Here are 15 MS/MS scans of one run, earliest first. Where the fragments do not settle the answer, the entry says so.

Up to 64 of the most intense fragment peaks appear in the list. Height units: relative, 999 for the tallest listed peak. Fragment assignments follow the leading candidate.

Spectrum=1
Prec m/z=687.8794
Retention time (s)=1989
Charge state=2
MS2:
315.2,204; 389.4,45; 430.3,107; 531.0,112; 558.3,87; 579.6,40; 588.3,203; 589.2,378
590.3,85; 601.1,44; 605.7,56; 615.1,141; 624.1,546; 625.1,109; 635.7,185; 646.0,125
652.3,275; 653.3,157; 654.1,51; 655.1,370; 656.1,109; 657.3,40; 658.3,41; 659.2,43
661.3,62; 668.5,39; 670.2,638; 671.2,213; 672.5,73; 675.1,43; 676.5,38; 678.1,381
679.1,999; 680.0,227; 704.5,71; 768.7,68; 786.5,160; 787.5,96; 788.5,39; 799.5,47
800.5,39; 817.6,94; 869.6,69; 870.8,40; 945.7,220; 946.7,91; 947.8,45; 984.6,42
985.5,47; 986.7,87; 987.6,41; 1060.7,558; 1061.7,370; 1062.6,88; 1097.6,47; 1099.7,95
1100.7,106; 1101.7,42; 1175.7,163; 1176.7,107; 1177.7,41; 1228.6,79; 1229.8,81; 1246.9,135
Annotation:
ion	m/z
y3+ +LEK	389.4
y6+ +DTV	704.5
y7+ +L	817.6
y8+ +K	945.7
y9+ +D	1060.7
y9++	531.0
y10+ +N[Deamidated]	1175.7
y11++ +A	624.1
b3+ +KAN[Deamidated]	315.2
b4+ +D	430.3
b5+ +K	558.3
b7+ +LD	786.5
b9+ +TV	986.7
b10+ +L	1099.7
y7-H2O+	799.5
b8-H2O+	869.6
b11++ or y11-H2O++	615.1
precursor-H2O++	679.1
b7+ iso1	787.5
b8-H2O+ iso1	870.8
y8+ iso1	946.7
b9+ iso1	987.6
y9+ iso1	1061.7
y10+ iso1	1176.7
Rank 1: KAN[Deamidated]DKLDTVLEK
Confidence in the match: 99%
Could also be: none found
Monoisotopic mass: 1373.7402 Da
Precursor error: +2.9 ppm
Species: Mus musculus
Stretches of unproven order: T8-V9, E11-K12

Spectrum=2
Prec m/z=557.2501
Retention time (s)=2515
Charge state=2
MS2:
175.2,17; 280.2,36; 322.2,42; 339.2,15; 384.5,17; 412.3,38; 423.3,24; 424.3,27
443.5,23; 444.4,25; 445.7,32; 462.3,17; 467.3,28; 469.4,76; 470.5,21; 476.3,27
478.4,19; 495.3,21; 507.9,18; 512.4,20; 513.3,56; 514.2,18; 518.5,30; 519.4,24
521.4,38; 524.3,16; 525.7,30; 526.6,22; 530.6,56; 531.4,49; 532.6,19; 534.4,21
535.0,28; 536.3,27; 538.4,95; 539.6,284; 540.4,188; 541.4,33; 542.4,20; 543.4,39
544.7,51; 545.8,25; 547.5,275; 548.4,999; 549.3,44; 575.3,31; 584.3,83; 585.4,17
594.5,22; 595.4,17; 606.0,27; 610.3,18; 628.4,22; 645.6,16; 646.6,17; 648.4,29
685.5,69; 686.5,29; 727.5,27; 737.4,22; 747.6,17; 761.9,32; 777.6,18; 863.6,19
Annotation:
ion	m/z
y3+ +FFR	469.4
y4+ +D	584.3
y5+ +T	685.5
b4-NH3+	412.3
b5-H2O+	512.4
b5-NH3+	513.3
b6-NH3+	628.4
precursor-H2O++	548.4
y3+ iso1	470.5
b5-NH3+ iso1	514.2
y4+ iso1	585.4
y5+ iso1	686.5
Rank 1: QN[Deamidated]GQTDFFR
Confidence in the match: 90%
Could also be: none found
Monoisotopic mass: 1112.4887 Da
Precursor error: -2.7 ppm
Species: Mus musculus
Stretches of unproven order: Q1-Q4, F7-R9

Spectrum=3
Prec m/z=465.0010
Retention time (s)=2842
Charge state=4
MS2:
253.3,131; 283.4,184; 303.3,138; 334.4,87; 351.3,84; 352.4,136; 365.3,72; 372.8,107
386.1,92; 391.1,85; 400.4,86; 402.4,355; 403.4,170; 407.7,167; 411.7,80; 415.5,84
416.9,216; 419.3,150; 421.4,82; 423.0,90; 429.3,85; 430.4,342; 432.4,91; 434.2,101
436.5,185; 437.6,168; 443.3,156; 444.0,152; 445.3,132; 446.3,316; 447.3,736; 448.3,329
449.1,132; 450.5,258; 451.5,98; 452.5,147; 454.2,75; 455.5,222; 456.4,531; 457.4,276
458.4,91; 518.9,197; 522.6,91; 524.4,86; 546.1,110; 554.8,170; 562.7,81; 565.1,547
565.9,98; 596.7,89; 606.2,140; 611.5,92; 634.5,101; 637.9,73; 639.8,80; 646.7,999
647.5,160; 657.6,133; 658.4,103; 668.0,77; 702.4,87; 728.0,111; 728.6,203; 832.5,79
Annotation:
ion	m/z
y2+ +QR	303.3
y3+ +V	402.4
y5+ +YY	728.6
y11++	639.8
y12++ +G	668.0
b3+ +HVD	352.4
b12++	565.1
b13++ +Y	646.7
b14++ +Y	728.0
b4-H2O+	447.3
b9-H2O++	430.4
b16-H2O++	832.5
Rank 1: HVDLGGGLKPPGYYVQR isolated at M+1
Confidence in the match: 90%
Could also be: none found
Monoisotopic mass: 1854.9741 Da
Species: Mus musculus
Stretches of unproven order: H1-D3, L4-G5, G7-G12, Q16-R17

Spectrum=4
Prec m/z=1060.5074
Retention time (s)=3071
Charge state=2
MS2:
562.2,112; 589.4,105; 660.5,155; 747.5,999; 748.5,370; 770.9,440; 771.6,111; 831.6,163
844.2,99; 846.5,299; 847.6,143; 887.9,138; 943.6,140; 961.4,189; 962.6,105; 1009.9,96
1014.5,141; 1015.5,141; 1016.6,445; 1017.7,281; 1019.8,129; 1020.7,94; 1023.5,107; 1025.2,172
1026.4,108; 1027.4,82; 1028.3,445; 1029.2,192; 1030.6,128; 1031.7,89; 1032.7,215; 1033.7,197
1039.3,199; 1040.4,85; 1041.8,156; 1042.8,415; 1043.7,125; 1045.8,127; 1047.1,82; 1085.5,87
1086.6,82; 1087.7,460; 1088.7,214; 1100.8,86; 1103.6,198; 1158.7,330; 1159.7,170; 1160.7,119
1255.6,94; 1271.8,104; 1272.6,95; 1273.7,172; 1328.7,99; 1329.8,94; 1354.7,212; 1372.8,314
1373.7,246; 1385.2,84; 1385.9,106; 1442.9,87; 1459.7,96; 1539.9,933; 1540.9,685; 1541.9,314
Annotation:
ion	m/z
y5+	589.4
y6+ +A	660.5
y7+ +S	747.5
y8+ +V	846.5
y10+ +GL	1016.6
y11+ +A	1087.7
y12+ +A	1158.7
y13+ +L	1271.8
y14+ +G	1328.7
y15+ +G	1385.9
y16+ +G	1442.9
y17+ +P	1539.9
y17++	770.9
y18++ +M[Oxidation]	844.2
b10+	961.4
b11+ +A	1032.7
b12+ +A	1103.6
b14+ +GL	1273.7
b15+ +V	1372.8
b16+ +S	1459.7
b5-H2O+	562.2
b11-H2O+	1014.5
b12-H2O+	1085.5
b14-H2O+	1255.6
b15-H2O+	1354.7
y7+ iso1	748.5
y8+ iso1	847.6
b10+ iso1	962.6
y10+ iso1	1017.7
y11+ iso1	1088.7
y12+ iso1	1159.7
y13+ iso1	1272.6
y14+ iso1	1329.8
b15+ iso1	1373.7
y17+ iso1	1540.9
Rank 1: SEESM[Oxidation]PGGGLAAGLVSANSNVR isolated at M+1
Confidence in the match: 99%
Could also be: none found
Monoisotopic mass: 2118.0011 Da
Species: Mus musculus
Stretches of unproven order: S1-S4, G13-L14, N18-R22

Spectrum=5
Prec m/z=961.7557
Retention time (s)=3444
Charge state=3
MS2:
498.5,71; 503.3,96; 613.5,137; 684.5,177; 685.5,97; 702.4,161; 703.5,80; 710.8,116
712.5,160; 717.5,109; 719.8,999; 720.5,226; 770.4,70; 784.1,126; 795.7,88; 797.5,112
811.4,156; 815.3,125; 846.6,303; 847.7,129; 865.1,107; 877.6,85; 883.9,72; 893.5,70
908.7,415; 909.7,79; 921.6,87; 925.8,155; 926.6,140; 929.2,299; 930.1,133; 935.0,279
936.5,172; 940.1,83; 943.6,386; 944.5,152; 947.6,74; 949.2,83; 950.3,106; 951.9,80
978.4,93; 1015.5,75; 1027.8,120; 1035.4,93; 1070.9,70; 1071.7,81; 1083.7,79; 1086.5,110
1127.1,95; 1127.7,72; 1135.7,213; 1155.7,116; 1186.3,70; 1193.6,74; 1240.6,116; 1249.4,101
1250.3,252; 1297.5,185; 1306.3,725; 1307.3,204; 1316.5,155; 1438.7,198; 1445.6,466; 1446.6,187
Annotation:
ion	m/z
y4+	498.5
y5+ +D	613.5
y6+ +V	712.5
y11+	1155.7
y14+ +PGE	1438.7
y14++	719.8
y17++ +GEE	877.6
y18++ +D	935.0
b10+	1015.5
b13+ +DGE	1316.5
b14+ +E	1445.6
b17++ +PGE	865.1
b18++ +G	893.5
b22++	1086.5
b24++ +VD	1193.6
b25++ +L	1250.3
b26++ +L	1306.3
y21-H2O++	1083.7
b23-H2O++	1127.1
b8-H2O+ or y7+	811.4
b14+ iso1	1446.6
Rank 1: HSTSATDEGEDGEEPGEGGN[Deamidated]DVVDLLPR
Confidence in the match: 98%
Could also be: none found
Monoisotopic mass: 2882.2326 Da
Precursor error: +4.4 ppm
Species: Mus musculus
Stretches of unproven order: H1-E10, G12-E13, P15-E17, G19-V22, P27-R28

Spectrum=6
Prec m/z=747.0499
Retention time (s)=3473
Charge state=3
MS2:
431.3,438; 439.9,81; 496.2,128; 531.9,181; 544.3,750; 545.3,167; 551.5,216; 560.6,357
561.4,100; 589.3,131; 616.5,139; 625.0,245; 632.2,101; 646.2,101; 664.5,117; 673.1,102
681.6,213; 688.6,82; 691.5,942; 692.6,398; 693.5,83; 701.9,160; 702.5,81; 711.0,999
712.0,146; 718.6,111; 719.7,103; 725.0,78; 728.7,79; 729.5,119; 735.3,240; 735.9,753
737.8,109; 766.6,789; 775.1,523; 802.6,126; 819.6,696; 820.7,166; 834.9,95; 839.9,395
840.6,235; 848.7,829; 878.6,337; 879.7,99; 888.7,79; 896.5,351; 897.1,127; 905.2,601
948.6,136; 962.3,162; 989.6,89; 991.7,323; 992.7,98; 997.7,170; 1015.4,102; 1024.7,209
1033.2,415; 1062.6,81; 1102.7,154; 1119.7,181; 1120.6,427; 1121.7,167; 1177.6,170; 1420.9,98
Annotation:
ion	m/z
y9+	991.7
y10+ +Q	1119.7
y10++	560.6
b10+	1120.6
b11++ +Q	625.0
b15++	839.9
b19++	1033.2
y13-H2O++	728.7
b14-H2O++	766.6
b18++ or b9-H2O+	989.6
b10-H2O+ or y10-NH3+	1102.7
y9+ iso1	992.7
b10+ iso1	1121.7
Rank 1: SFLGSC[Carbamidomethyl]LELLQTSLEADISR
Confidence in the match: 80%
Could also be: none found

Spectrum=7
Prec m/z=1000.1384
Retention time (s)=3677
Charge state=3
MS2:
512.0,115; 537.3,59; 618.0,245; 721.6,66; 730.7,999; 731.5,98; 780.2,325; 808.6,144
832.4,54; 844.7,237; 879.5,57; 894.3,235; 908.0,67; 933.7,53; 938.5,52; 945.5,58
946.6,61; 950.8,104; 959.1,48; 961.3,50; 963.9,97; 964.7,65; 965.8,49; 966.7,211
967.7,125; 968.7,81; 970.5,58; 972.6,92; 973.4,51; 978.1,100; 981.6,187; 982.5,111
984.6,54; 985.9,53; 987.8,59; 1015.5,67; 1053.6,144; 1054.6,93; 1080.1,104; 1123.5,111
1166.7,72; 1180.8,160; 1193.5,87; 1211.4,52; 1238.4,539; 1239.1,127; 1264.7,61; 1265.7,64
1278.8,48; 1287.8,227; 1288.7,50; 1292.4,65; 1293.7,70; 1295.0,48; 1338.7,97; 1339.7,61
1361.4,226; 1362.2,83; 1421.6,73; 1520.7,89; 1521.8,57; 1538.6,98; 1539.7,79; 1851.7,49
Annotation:
ion	m/z
y13++	730.7
y14++ +V	780.2
y15++ +E	844.7
y16++ +V	894.3
y17++ +I	950.8
y18++ +E	1015.5
y19++ +E	1080.1
y20++ +S	1123.5
y21++ +D	1180.8
y22++ +D	1238.4
y24++ +FV	1361.4
b10+	1211.4
b13+ +VEV	1538.6
b10-H2O+	1193.5
b12-H2O+	1421.6
b13-H2O+	1520.7
b13-H2O+ iso1	1521.8
b13+ iso1	1539.7
Rank 1: EFFVDDSEEIVEVPQPDPN[Deamidated]QPKPEGR
Confidence in the match: 35%
Could also be: EFFVDDSEEIVEVPQ[Deamidated]PDPNQPKPEGR 35%; EFFVDDSEEIVEVPQPDPNQ[Deamidated]PKPEGR 20%
The doubt is over which residue is modified.
Species: Mus musculus

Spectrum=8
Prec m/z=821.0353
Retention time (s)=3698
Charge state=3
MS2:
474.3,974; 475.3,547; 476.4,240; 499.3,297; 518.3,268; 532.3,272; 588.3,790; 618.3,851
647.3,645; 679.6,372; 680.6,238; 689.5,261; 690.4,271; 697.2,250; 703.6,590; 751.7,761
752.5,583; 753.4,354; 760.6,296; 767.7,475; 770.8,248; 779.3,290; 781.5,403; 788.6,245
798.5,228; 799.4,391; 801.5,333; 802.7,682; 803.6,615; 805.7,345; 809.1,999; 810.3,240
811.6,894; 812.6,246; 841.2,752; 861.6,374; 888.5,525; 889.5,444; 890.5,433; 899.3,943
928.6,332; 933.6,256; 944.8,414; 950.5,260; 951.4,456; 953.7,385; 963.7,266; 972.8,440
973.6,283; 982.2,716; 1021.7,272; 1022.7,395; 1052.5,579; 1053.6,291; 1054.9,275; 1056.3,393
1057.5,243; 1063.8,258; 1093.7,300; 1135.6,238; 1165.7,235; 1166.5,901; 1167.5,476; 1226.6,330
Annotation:
ion	m/z
y5+	518.3
y6+ +E	647.3
y7+ +L	760.6
y8+ +T	861.6
y11++ +C[Carbamidomethyl]E[Methyl]A	618.3
y13++ +GI	703.6
y14++ +Q	767.7
y15++ +F	841.2
y17++ +PQ	953.7
y18++ +G	982.2
y19++ +Y	1063.8
b4+	499.3
b8+	928.6
b11+ +QGI	1226.6
b17++	972.8
b17-H2O++	963.7
Rank 1: GYDYGPQFQGIC[Carbamidomethyl]E[Methyl]ATLEGEQGK
Confidence in the match: 85%
Could also be: none found
Monoisotopic mass: 2460.0904 Da
Precursor error: -2.6 ppm
Species: Mus musculus
Stretches of unproven order: G1-D3, P6-Q7, G10-I11, C12-A14, G18-K22

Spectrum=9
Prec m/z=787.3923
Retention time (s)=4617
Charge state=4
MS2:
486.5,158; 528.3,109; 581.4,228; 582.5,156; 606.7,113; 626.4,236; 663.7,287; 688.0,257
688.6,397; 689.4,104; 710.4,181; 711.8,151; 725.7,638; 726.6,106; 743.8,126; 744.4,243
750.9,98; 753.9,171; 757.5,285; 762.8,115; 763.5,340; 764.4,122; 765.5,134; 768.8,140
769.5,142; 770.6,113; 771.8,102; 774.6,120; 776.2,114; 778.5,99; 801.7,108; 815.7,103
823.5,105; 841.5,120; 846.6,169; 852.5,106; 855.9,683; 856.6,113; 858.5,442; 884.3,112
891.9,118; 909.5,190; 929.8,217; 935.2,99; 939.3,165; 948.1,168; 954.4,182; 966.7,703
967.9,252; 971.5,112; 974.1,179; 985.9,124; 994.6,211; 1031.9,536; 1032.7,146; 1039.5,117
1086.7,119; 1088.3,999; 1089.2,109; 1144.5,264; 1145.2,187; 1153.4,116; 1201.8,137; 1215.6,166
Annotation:
ion	m/z
y6+	710.4
y7+ +L	823.5
y11+	1215.6
y14++ +ANI	757.5
y18++	948.1
b10++	626.4
b15++	852.5
b16++ +N	909.5
Rank 1: FQEHLQLQNLGINPANIGFSTLTMESDK isolated at M+1
Confidence in the match: 20%
Could also be: FQEHLQLQNLGIN[Deamidated]PANIGFSTLTMESDK 15%; FQEHLQLQN[Deamidated]LGINPANIGFSTLTMESDK 15%; FQ[Deamidated]EHLQLQNLGINPANIGFSTLTMESDK 5%

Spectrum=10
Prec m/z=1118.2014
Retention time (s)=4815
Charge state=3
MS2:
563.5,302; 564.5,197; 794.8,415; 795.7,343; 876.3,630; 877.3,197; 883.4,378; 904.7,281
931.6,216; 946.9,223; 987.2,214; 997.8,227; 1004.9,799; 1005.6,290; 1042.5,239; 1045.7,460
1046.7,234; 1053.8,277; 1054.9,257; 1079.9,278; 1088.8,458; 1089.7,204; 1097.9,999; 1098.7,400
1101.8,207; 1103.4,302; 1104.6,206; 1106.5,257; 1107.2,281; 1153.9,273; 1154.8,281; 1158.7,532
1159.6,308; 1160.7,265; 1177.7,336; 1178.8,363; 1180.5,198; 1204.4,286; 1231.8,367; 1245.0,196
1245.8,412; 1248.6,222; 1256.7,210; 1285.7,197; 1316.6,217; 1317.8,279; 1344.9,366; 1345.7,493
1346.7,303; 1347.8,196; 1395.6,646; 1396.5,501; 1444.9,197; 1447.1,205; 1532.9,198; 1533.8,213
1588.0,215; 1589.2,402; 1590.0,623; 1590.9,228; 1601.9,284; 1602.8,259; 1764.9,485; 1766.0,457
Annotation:
ion	m/z
y7+	904.7
y10+ +DSA	1177.7
y11+ +A	1248.6
y14+ +PEL	1588.0
y14++	794.8
y15++ +Y	876.3
y20++	1154.8
y21++ +V	1204.4
y22++ +Y	1285.7
b9+	1045.7
b10+ +L	1158.7
b11+ +S	1245.8
b12+ +V	1344.9
b15++ +EQ[Deamidated]Y	883.4
b19++	1088.8
b28++	1590.0
b19-H2O++	1079.9
y4+ or b5+	563.5
b25++ or y24++	1395.6
b9+ iso1	1046.7
b10+ iso1	1159.6
Rank 1: VQGYDGYYVLSVEQ[Deamidated]YPELADSANNIQFLR
Confidence in the match: 35%
Could also be: VQGYDGYYVLSVEQYPELADSAN[Deamidated]NIQFLR 15%; VQGYDGYYVLSVEQYPELADSANN[Deamidated]IQFLR 10%
The doubt is over which residue is modified.

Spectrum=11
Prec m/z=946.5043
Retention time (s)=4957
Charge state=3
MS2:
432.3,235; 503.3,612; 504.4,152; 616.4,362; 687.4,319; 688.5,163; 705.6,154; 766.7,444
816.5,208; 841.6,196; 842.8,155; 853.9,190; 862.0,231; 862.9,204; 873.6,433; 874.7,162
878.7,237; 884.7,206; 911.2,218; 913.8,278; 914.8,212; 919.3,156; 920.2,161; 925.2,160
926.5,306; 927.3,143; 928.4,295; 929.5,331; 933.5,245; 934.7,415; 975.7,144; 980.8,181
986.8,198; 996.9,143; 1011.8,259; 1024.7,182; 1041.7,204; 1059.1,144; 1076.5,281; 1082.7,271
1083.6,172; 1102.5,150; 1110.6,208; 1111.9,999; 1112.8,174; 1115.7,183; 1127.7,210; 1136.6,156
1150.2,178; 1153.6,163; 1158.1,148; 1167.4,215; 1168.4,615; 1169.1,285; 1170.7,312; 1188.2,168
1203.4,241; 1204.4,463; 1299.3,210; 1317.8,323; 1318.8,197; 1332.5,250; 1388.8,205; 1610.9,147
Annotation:
ion	m/z
y3+ +QER	432.3
y4+ +A	503.3
y5+ +L	616.4
y6+ +A	687.4
y7+ +E	816.5
y8+ +G	873.6
y9+ +L	986.8
y10+ +E	1115.7
y16++	878.7
b8+	841.6
b10+ +QL	1082.7
b16++	862.0
b17++ +E	926.5
b19++ +LG	1011.8
b20++ +E	1076.5
b21++ +A	1111.9
b22++ +L	1168.4
b25++ +AQE	1332.5
y20-H2O++	1110.6
y4+ iso1	504.4
y6+ iso1	688.5
y8+ iso1	874.7
b10+ iso1	1083.6
Rank 1: LLAAAC[Carbamidomethyl]QLQLN[Deamidated]GNLQLELGEALAQER
Confidence in the match: 55%
Could also be: LLAAAC[Carbamidomethyl]QLQLNGN[Deamidated]LQLELGEALAQER 20%; LLAAAC[Carbamidomethyl]QLQLNGNLQ[Deamidated]LELGEALAQER 10%
The doubt is over which residue is modified.

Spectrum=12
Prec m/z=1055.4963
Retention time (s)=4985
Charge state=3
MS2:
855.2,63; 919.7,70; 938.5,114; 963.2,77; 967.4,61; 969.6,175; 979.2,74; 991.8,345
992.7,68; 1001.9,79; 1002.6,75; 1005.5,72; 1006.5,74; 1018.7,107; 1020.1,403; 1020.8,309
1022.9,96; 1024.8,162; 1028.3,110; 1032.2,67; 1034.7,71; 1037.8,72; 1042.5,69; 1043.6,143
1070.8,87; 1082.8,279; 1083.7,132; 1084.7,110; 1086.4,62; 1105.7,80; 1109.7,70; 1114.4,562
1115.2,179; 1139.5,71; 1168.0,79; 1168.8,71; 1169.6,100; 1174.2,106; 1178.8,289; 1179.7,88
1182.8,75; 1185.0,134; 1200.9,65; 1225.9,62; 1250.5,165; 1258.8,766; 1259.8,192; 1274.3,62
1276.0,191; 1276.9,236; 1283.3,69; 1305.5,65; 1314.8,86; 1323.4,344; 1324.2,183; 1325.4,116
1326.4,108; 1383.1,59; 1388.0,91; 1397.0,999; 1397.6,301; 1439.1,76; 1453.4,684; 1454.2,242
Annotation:
ion	m/z
y14++	855.2
y17++ +GSE	991.8
y18++ +G	1020.1
y19++ +T	1070.8
y20++ +S	1114.4
y21++ +E	1178.8
y22++ +C[Carbamidomethyl]	1258.8
y23++ +E	1323.4
y24++ +F	1397.0
y25++ +I	1453.4
b7+	938.5
Rank 1: VC[Carbamidomethyl]IFEC[Carbamidomethyl]ESTGGSEWVLEQTIHLDDLVK
Confidence in the match: 90%
Could also be: none found
Monoisotopic mass: 3163.4842 Da
Precursor error: -5.4 ppm
Species: Mus musculus
Termini: one end was not made by the enzyme
Stretches of unproven order: V1-C2, G11-E13, W14-K27

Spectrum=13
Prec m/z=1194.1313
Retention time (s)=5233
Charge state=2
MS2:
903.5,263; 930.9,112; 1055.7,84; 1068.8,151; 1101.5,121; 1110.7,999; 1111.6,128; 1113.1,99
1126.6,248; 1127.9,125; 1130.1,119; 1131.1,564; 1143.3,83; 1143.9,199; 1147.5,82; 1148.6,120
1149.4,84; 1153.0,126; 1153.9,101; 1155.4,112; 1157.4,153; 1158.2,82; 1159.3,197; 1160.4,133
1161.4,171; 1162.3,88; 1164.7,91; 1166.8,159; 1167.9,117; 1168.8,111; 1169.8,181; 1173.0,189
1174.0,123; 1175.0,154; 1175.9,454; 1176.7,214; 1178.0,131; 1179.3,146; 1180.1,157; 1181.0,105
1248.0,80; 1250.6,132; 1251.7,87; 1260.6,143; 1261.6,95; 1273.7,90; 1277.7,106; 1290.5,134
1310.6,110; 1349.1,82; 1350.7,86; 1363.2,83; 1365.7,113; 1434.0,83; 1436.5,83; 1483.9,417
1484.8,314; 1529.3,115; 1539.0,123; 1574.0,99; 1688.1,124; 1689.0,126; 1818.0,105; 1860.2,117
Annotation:
ion	m/z
y10+	1055.7
y11+ +A	1126.6
y12+ +F	1273.7
y14+ +PL	1483.9
y16+ +GM[Oxidation]	1688.1
b8+	903.5
b11+ +PLF	1260.6
b11+ iso1	1261.6
y14+ iso1	1484.8
y16+ iso1	1689.0
Rank 1: DIEVLEGM[Oxidation]PLFAELSGNLVPVK isolated at M+1
Confidence in the match: 50%
Could also be: none found

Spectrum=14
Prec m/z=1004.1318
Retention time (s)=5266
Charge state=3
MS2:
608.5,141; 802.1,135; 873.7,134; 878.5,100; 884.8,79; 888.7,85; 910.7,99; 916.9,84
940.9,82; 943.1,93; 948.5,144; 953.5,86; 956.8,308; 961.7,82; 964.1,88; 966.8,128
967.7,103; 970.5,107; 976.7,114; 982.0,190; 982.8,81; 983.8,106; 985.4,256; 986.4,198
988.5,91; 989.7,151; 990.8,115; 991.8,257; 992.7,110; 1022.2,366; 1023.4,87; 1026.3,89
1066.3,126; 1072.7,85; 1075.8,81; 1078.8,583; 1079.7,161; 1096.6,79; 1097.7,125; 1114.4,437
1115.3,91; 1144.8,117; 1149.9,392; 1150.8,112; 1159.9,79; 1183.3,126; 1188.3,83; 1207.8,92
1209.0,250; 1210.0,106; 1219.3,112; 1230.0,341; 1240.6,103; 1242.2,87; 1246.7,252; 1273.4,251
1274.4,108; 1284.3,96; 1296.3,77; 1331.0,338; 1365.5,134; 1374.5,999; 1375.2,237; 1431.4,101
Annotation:
ion	m/z
y17++	956.8
y18++ +M	1022.2
y19++ +L	1078.8
y20++ +A	1114.4
y21++ +A	1149.9
y22++ +C[Carbamidomethyl]	1230.0
y23++ +S	1273.4
y24++ +D	1331.0
y25++ +S	1374.5
Rank 1: TC[Carbamidomethyl]SDSC[Carbamidomethyl]AALMNLIQYVASYGDLHGPHK isolated at M+2
Confidence in the match: 45%
Could also be: TC[Carbamidomethyl]SDSC[Carbamidomethyl]AALMN[Deamidated]LIQYVASYGDLHGPHK isolated at M+1 30%; TC[Carbamidomethyl]SDSC[Carbamidomethyl]AALMNLIQ[Deamidated]YVASYGDLHGPHK isolated at M+1 10%
The extra dalton could be deamidation or an isotope peak.
Species: Mus musculus

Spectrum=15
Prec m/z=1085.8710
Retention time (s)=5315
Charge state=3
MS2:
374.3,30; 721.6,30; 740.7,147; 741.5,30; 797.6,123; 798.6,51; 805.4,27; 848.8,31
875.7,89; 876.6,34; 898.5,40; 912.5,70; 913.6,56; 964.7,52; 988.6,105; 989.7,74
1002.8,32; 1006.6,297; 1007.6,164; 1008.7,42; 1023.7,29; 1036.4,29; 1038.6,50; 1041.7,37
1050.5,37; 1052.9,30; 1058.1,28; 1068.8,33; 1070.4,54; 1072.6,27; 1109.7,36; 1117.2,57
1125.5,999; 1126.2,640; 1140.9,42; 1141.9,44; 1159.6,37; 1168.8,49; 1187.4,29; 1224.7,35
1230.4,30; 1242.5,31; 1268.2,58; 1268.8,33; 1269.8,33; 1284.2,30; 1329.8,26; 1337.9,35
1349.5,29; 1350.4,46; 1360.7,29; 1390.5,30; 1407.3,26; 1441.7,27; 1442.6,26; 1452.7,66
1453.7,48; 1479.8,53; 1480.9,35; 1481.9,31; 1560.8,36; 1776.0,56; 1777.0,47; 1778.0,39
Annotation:
ion	m/z
y12++	740.7
y15++ +VSE	898.5
y19++	1125.5
y22++ +GDI	1268.2
y25++ +FIY	1479.8
b6+	721.6
b9+ +GDI	1006.6
b12+ +PPE	1329.8
b16+	1776.0
b19++ +PLE	1058.1
b8-H2O+	875.7
b9-H2O+	988.6
b8-H2O+ iso1	876.6
b9-H2O+ iso1	989.7
b9+ iso1	1007.6
b16+ iso1	1777.0
Rank 1: SLPFIYGDIPPEMVSEPLEDLDPYYIN[Deamidated]K
Confidence in the match: 60%
Could also be: SLPFIYGDIPPEMVSEPLEDLDPYYINK isolated at M+1 30%
The extra dalton could be deamidation or an isotope peak.
Species: Mus musculus

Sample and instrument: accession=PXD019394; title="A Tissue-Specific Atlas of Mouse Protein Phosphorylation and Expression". The sample was taken from Mus musculus. Experimental condition: run type: fraction series; material: brain; extract: whole proteome, in-gel tryptic digest; fraction: 2. The digest was prepared with trypsin. The instrument in this experiment was LTQ Orbitrap; ions were fragmented by CID. MS2 resolution: low (0.5 m/z tolerance).